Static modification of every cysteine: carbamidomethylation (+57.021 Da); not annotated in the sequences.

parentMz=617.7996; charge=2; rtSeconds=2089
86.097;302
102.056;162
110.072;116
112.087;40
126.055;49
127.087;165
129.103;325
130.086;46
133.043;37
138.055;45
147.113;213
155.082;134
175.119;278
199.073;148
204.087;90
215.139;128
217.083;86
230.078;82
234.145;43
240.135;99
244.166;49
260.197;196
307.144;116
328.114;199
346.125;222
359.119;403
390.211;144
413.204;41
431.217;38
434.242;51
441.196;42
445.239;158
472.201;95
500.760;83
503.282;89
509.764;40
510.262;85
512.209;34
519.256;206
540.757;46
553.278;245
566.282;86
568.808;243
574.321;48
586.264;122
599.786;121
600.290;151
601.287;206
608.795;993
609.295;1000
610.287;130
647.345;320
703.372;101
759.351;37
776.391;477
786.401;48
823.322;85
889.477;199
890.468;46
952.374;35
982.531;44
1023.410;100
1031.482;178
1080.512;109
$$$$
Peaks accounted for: y1 (175.119), y3 (390.211), y4 (519.256), y5 (647.345), y6 (776.391), y7 (889.477), y7 2+ (445.239), y8 2+ (509.764), y9 2+ (553.278), b2 (217.083), b3 (346.125), y8-H2O 2+ (500.760), b2-H2O (199.073), b3-H2O (328.114), b4-H2O (441.196), a1 (102.056), precursor-H2O 2+ (608.795), imm L/I (86.097), imm R-NH3 (112.087), precursor-H2O 2+ isotope (609.295)
Candidates, best first:
1. ESEIEKESQR [high]
Modifications: none; Monoisotopic mass: 1233.5837 Da; Precursor mass error: +0.8 ppm; Share of listed intensity explained: 53%; Source protein: ESF1 homolog (ESF1, Q9H501); Position in protein: 812-821; Species: Homo sapiens

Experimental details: This one is from Homo sapiens. Recorded for this sample: material: glioblastoma cell line cells. The spectra were recorded with HCD fragmentation.